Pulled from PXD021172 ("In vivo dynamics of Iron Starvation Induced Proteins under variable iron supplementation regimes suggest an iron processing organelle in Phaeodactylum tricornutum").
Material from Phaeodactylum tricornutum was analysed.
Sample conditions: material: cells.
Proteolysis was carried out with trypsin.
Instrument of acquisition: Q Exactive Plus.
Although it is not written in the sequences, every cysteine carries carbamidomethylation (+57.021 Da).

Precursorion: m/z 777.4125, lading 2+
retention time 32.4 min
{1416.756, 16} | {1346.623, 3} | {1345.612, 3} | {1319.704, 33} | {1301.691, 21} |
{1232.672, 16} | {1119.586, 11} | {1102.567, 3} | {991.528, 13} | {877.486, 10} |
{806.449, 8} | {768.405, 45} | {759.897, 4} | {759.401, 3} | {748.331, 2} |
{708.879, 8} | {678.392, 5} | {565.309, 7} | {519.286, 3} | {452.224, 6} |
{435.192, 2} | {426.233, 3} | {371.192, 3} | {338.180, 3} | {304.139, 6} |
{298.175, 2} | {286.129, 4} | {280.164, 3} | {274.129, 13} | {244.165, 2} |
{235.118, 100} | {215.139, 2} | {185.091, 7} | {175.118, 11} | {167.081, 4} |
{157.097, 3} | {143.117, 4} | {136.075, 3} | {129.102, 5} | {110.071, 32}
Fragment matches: 175.12 y1 +R, 338.18 y2 +Y, 452.22 y3 +N, 565.31 y4 +I, 678.39 y5 +I, 806.45 y6 +Q, 877.49 y7 +A, 991.53 y8 +N, 1119.59 y9 +Q, 1232.67 y10 +L, 1319.70 y11 +S, 1416.76 y12 +P, 708.88 y12 2+, 235.12 b2 +HP, 1102.57 y9-NH3, 1301.69 y11-H2O, 304.14 b3-H2O, 768.41 prec-H2O 2+, 157.10 internal-PS-CO, 167.08 internal-PS-H2O, 185.09 internal-PS, 280.16 internal-PSL-H2O, 298.18 internal-PSL, 426.23 internal-PSLQ, 110.07 immonium H, 136.08 immonium Y
Best hit: HPSLQNAQIINYR (prob. 99%)
Mods: none
Formula: C68H108N22O20
Explained intensity: 88%
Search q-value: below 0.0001
Source protein: Clathrin heavy chain linker core motif domain-containing protein (PTTT1_LOCUS16091, A0A8J9S407)
Position in protein: 128-140
Residues the ladder does not order: none